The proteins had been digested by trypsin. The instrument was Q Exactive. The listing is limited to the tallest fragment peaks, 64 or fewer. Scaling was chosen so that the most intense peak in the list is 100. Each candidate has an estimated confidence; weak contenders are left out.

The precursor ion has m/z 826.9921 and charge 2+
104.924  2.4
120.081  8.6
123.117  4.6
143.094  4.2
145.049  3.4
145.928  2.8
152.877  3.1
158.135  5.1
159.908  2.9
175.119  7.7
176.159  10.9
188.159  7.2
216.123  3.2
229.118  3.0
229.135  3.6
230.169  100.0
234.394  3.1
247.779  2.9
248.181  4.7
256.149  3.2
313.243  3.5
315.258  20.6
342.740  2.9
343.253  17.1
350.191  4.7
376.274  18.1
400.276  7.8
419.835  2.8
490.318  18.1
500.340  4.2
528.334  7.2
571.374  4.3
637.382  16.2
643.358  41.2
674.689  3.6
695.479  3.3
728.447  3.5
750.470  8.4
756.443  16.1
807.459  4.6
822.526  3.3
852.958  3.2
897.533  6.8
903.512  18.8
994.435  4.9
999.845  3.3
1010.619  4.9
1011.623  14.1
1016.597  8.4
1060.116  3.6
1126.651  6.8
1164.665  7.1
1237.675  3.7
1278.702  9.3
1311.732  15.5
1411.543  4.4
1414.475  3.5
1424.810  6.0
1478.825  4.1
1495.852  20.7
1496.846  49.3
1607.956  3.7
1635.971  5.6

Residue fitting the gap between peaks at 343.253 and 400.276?
The match is glycine (G): gap 57.023, residue mass 57.021.

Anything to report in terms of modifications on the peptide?
Yes, it carries a TMT 6/10/11-plex tag on the N-terminus and a TMT 6/10/11-plex tag on K10.

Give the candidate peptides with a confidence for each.
(tmt)-LGQDLFLFNK(tmt)
Probability correct: 99%
Competing matches: none

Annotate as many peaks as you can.
120.081 is immonium F, 230.169 is cleaved tag, 315.258 is a1, 343.253 is b1, 376.274 is y1, 400.276 is b2, 490.318 is y2, 500.340 is a3, 528.334 is b3, 637.382 is y3, 643.358 is b4, 728.447 is a5, 750.470 is y4, 756.443 is b5, 897.533 is y5, 903.512 is b6, 1010.619 is y6, 1016.597 is b7

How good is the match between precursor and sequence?
Expected m/z 826.9924; deviation -0.4 ppm.